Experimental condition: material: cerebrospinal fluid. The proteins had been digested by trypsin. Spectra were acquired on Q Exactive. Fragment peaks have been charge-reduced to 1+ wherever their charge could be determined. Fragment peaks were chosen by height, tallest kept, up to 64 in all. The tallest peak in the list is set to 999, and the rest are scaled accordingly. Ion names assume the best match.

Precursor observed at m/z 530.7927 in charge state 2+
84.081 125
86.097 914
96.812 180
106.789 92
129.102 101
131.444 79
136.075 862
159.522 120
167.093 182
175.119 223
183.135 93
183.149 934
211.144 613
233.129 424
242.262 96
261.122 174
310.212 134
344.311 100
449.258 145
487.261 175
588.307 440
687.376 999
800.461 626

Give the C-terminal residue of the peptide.
Arginine (R).

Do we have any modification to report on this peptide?
No reportable modification.

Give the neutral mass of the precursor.
Applying (m/z − 1.00728) × 2 yields 1059.571 Da.

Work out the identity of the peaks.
{"y6+": 687.376, "int. PI-CO": 183.149, "imm. L/I": 86.097, "imm. Y": 136.075, "y7+": 800.461, "int. PI": 211.144, "y5+": 588.307, "a2+": 233.129, "y1+": 175.119, "y4+": 487.261, "b2+": 261.122, "y8++": 449.258, "int. PIV": 310.212}

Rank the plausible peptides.
YPIVTPSQR (very strong)

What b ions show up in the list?
b2.

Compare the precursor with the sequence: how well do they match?
The theoretical value, m/z 530.7929, yields a relative error of -0.4 ppm.

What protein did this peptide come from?
Brevican core protein (BCAN, Q96GW7), residues 313 to 321.